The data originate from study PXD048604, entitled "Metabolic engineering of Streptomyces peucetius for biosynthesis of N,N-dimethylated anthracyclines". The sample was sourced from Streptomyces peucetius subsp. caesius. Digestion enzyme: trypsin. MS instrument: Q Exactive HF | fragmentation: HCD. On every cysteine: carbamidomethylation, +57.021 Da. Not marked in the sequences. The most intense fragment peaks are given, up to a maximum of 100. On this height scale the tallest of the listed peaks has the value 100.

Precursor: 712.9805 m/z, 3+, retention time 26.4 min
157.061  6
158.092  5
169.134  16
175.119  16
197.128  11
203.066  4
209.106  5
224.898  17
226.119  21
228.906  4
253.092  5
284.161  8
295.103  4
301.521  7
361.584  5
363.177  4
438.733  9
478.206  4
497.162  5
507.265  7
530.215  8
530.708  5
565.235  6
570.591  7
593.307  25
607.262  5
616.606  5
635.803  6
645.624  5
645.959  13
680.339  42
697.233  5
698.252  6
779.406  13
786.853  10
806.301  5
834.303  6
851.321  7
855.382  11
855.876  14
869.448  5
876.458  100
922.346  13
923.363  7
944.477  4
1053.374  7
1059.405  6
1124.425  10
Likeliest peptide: SDPQHDEDEAHPVSPSFSR (confident)
Chemical formula: C89H129N27O35 | Backbone bonds with an ion: 10 of 18 | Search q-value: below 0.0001
Peak annotations: y1-NH3 158.09, internal PV-CO 169.13, y1 175.12, internal PV 197.13, b2 203.07, internal AH 209.11, internal PQ 226.12, internal HD 253.09, internal PVS 284.16, internal PQH 363.18, y8^2+ 438.73, internal DPQH 478.21, internal HDED 497.16, y9^2+ 507.27, b5 565.24, y5 593.31, y17^3+ 645.62, y6 680.34, y7 779.41, y14^2+ 786.85, y15^2+ 855.38, y8 876.46, b9 1053.37, b10 1124.43